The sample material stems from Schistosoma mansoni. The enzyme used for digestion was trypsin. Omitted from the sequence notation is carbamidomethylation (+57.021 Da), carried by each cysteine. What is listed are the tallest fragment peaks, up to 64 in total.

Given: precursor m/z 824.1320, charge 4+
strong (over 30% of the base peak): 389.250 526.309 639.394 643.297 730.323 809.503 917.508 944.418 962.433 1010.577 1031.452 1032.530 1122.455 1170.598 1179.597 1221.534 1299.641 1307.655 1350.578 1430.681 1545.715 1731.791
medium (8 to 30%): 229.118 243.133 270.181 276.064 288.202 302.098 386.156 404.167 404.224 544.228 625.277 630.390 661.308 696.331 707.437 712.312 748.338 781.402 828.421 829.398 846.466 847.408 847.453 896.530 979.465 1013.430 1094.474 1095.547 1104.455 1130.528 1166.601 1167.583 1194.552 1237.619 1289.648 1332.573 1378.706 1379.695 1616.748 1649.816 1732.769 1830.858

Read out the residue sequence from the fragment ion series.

The neutral mass is 3292.499 Da for the 4+ precursor at m/z 824.1320.

Reading the y ions from the C-terminus, with water plus a proton (19.018) as the start:
y2 288.202: +269.184 = a gap (could be L/I + R, in either order)
y3 389.250: +101.048 = T
y4 526.309: +137.059 = H
y5 639.394: +113.085 = L/I
y7 809.503: +170.109 = a gap (could be A + V, or G + L/I, in either order)
y8 896.530: +87.027 = S
y9 1010.577: +114.047 = N
y10 1170.598: +160.021 = C(+57.02)
y11 1299.641: +129.043 = E
y12 1430.681: +131.040 = M
y13 1545.715: +115.034 = D
y14 1616.748: +71.033 = A
y15 1731.791: +115.043 = D
y16 1830.858: +99.067 = V
Difference between MH+ and the last y ion: 1462.65 = an unresolved gap

b ladder from the N-terminus, baseline proton = 1.007:
b(n) 404.167: +403.160 = an unresolved gap
b(n) 661.308: +257.141 = a gap (could be E + K, or R + T, in either order)
b(n) 748.338: +87.030 = S
b(n) 847.408: +99.070 = V
b(n) 962.433: +115.025 = D
b(n) 1122.455: +160.022 = C(+57.02)
b(n) 1221.534: +99.079 = V
b(n) 1350.578: +129.044 = E

b 1350.578 plus y 1830.858 differs from the neutral mass plus two protons by 113.08 = L/I

Combined: (403.160 Da)(257.141 Da)SVDCVELVDADMECNS(170.109 Da)LHT(269.184 Da). These steps give only the mass of each gap. Any L could be I.

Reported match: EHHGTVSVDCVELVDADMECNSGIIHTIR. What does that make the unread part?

- EHH: calculated 403.160, observed 403.160
- GTV: calculated 257.138, observed 257.141
- GI: calculated 170.106, observed 170.109
- IR: calculated 269.185, observed 269.184
The whole peptide comes to 3292.491 Da, against 3292.499 measured.

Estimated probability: 99%
Fragment annotation:
ion	m/z
VE internal	229.12
EL internal	243.13
DC internal	276.06
y2	288.20
DAD internal	302.10
b3-H2O	386.16
y3	389.25
b3	404.17
y4	526.31
b5-H2O	544.23
y5	639.39
b6-H2O	643.30
b6	661.31
b7-H2O	730.32
b7	748.34
y7	809.50
b8-H2O	829.40
b8	847.41
y8	896.53
b9-H2O	944.42
b9	962.43
y9	1010.58
a10	1094.47
b10-H2O	1104.46
b10	1122.46
y10	1170.60
b11	1221.53
y11	1299.64
b12-H2O	1332.57
b12	1350.58
y12	1430.68
y13	1545.72
y14	1616.75
y15	1731.79
y16	1830.86